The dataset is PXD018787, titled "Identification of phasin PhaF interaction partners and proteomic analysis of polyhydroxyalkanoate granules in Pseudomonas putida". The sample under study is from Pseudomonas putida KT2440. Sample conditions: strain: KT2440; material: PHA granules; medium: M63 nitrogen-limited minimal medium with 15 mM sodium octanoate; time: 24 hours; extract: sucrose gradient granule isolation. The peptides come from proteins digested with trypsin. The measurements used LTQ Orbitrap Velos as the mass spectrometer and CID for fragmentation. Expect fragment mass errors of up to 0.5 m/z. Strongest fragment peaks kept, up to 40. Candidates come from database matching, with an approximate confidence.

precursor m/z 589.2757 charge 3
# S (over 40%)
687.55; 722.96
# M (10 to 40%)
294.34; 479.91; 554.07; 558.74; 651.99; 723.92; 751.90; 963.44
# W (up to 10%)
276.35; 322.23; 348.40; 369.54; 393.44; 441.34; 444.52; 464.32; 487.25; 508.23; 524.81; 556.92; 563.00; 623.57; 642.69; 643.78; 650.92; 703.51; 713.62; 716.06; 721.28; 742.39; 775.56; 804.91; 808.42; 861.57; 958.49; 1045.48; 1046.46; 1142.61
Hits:
  [Carbamidomethyl]-TYAAGEASPGTYVHER 0.65
Measured neutral mass: 1764.805 Da
Peaks accounted for:
* 441.34 = y(3)
* 861.57 = y(7)
* 958.49 = y(8)
* 479.91 = y(8)++
* 558.74 = y(10)++
* 623.57 = y(11)++
* 651.99 = y(12)++
* 687.55 = y(13)++
* 722.96 = y(14)++
* 322.23 = b(2)
* 393.44 = b(3)
* 464.32 = b(4)
* 721.28 = b(7)
* 808.42 = b(8)
* 294.34 = a(2)